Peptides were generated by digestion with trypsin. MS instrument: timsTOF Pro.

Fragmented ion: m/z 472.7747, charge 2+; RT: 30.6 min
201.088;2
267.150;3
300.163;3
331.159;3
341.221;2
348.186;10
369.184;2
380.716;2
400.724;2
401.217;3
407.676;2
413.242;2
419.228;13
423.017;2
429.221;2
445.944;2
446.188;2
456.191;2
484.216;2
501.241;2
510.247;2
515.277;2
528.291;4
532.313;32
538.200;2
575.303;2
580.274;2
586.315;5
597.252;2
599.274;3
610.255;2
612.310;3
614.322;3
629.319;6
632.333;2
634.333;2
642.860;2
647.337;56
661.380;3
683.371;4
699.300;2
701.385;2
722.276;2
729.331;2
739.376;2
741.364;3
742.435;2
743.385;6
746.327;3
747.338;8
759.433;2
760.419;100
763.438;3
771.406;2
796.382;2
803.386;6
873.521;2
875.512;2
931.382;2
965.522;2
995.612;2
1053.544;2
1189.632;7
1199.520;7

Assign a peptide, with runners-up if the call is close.
#1 AILDLANSK, 0.99

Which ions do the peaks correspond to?
y(3) = 348.19, y(4) = 419.23, y(5) = 532.31, y(6) = 647.34, y(7) = 760.42, y(7)++ = 380.72, y(8) = 873.52, b(4) = 413.24, y(3)-NH3 = 331.16, y(4)-H2O = 401.22, y(5)-NH3 = 515.28, y(6)-H2O = 629.32, y(7)-NH3 = 743.39

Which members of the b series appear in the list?
b4.

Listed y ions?
y3, y4, y5, y6, y7 and y8.

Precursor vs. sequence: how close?
Theory gives m/z 472.7742; the error is then +1.1 ppm.

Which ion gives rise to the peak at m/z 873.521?
The peak at m/z 873.521 is assigned to y(8), which represents the last 8 residues (ILDLANSK), charge 1+.